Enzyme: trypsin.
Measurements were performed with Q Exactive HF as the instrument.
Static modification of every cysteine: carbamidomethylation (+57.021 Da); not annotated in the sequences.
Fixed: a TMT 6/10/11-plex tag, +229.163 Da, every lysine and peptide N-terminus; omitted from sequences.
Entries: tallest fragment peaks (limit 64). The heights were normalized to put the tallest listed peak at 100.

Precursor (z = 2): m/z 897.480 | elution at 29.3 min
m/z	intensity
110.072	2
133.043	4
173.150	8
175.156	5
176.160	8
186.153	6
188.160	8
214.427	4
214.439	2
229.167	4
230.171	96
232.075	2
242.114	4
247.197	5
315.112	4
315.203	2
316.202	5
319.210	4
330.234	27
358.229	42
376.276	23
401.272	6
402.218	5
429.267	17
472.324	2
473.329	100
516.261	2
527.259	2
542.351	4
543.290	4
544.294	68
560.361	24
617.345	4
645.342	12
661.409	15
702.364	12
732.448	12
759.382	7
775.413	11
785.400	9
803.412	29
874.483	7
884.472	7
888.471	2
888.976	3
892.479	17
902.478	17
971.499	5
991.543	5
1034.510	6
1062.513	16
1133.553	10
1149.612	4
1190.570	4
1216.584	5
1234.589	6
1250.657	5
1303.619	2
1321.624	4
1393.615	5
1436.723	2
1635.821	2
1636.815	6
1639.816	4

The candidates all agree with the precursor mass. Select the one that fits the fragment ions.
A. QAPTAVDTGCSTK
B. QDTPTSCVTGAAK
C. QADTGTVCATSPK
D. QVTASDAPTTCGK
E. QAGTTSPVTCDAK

Answer: C, QADTGTVCATSPK.

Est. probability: 99%
Ion assignments: imm(C(cam)) 133.043 | tag ion 230.171 | internal-CA 232.075 | a1 330.234 | b1 358.229 | y1 376.276 | a2 401.272 | b2 429.267 | y2 473.329 | y3-H2O 542.351 | b3 544.294 | y3 560.361 | a4 617.345 | b4 645.342 | y4 661.409 | b5 702.364 | y5 732.448 | a6 775.413 | b6-H2O 785.400 | b6 803.412 | a7 874.483 | b7-H2O 884.472 | precursor-H2O^2+ 888.471 | precursor-NH3^2+ 888.976 | y6 892.479 | b7 902.478 | y7 991.543 | a8 1034.510 | b8 1062.513 | b9 1133.553 | y9 1149.612 | b10-H2O 1216.584 | b10 1234.589 | y10 1250.657 | b11-H2O 1303.619 | b11 1321.624 | y12 1436.723